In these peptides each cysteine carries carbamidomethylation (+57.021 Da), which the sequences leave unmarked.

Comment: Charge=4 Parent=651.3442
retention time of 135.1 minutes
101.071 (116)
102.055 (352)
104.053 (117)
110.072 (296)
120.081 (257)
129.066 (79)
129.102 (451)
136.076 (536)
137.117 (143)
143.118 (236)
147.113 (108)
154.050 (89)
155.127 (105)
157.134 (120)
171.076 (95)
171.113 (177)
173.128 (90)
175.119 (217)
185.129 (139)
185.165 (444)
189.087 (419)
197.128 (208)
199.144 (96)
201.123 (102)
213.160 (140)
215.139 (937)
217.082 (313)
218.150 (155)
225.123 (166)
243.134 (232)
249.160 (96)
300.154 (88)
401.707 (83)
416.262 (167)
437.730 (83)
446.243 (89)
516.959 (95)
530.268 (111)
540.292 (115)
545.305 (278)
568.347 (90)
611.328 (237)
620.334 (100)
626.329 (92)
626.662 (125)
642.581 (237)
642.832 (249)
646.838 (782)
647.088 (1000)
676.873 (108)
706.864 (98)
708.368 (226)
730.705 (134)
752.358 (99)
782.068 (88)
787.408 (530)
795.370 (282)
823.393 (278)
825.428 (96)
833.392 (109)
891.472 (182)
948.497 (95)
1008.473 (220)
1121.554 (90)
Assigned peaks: 175.12: y1 +R; 416.26: y3 +QL; 545.31: y4 +E; 708.37: y5 +Y; 823.39: y6 +D; 1008.47: y8 +GQ; 1121.55: y9 +L; 706.86: y11^2 +KY; 730.71: y18^3; 787.41: y20^3 +GL; 243.13: b2 +EL; 300.15: b3 +G; 225.12: b2-18; 437.73: b8-18^2; 530.27: b10-18^2; 102.06: a1; 215.14: a2; 646.84: precursor-18^4; 647.09: precursor-17^4; 143.12: int LG-28; 157.13: int AI-28; 171.11: int LG; 185.13: int AI; 101.07: Imm-Q; 110.07: Imm-H; 136.08: Imm-Y
First choice: ELGLGRHENAIKYLGQDYEQLR (0.99)
PTMs: none | Molecular formula: C114H180N34O36 | Intensity explained: 56% | Protein match: Calpain-1 catalytic subunit (CAPN1, P07384) | Species: Homo sapiens | Neutral mass: 2601.348 Da | Order taken from the database: E1-L2, G5-I11, K12-Y13, G15-Q16, Q20-L21

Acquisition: Sample organism: Homo sapiens. Sample conditions: material: breast tumour tissue (FFPE) spiked with super-SILAC mix. Peptides were generated by digestion with trypsin. Spectra were acquired by HCD fragmentation.